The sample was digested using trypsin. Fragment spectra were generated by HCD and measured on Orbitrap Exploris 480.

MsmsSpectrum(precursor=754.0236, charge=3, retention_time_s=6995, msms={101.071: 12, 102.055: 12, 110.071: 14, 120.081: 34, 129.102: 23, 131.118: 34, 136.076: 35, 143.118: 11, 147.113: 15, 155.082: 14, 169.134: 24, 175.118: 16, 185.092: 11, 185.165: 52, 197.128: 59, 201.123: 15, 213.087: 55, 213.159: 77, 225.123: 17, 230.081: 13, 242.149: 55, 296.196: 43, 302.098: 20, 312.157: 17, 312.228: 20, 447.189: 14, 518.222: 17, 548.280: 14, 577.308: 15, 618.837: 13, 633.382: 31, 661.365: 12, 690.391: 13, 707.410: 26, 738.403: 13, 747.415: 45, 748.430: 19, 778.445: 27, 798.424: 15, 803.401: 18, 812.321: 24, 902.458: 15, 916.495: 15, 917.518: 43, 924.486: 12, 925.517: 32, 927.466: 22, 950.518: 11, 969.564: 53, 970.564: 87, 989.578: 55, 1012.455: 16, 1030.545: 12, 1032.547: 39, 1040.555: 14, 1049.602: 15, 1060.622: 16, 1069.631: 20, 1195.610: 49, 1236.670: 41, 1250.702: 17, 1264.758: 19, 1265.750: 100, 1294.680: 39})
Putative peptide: YM(ox)SGAATNPDPDVFAFAAATVK
Certainty: probable
Also possible: -
Mods: oxidation on M2 | Elemental formula: C101H150N24O33S | Calculated monoisotopic mass: 2259.0518 Da | Error: -1.2 ppm | Explained intensity: 16% | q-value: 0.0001
What each peak is:
imm. F: 120.08
y1-H2O: 129.10
imm. Y: 136.08
y1: 147.11
y4-NH3++: 201.12
y12++: 618.84
y7: 707.41
y8: 778.45
b8: 812.32
y9: 925.52
y12: 1236.67
Looks chimeric with: IVVYDGIGLFASPR (2+), giving y1 175.12, b2 213.16, b3 312.23, y5 577.31, y6 690.39, y7 747.42, y9 917.52, y10 1032.55, y11 1195.61, y12 1294.68